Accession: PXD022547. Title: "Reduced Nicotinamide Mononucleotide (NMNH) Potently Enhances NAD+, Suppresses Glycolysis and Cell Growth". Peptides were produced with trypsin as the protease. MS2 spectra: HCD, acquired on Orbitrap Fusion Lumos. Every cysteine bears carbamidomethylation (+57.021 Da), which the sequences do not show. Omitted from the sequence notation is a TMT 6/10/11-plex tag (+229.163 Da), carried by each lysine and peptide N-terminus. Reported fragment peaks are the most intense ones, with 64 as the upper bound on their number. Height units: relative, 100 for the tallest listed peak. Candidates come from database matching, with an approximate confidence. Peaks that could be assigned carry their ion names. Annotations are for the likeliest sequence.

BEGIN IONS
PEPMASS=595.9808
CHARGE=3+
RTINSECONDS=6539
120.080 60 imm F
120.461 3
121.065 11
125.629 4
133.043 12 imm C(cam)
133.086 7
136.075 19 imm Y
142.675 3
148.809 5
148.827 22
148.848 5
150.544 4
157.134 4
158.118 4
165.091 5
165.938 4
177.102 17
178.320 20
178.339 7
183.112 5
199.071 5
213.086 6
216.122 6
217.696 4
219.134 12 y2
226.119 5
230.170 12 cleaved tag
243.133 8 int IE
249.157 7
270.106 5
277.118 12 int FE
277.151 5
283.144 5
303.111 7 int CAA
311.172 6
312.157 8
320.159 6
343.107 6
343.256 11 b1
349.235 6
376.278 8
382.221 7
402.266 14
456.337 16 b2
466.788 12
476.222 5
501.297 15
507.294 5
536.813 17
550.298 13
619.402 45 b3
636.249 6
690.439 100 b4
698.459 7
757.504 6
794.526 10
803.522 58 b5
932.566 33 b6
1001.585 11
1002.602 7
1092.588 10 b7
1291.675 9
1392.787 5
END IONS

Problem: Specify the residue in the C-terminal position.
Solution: That is serine (S).

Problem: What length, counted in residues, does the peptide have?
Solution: It has 14 residues.

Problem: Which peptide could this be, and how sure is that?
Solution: LLYAIECAAGFELS, very strong

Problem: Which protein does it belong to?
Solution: Ubiquitin-protein ligase E3C (UBE3C, Q15386), residues 1070 to 1083.

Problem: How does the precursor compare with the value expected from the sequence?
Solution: Against the calculated m/z of 595.9813, the error is -0.9 ppm.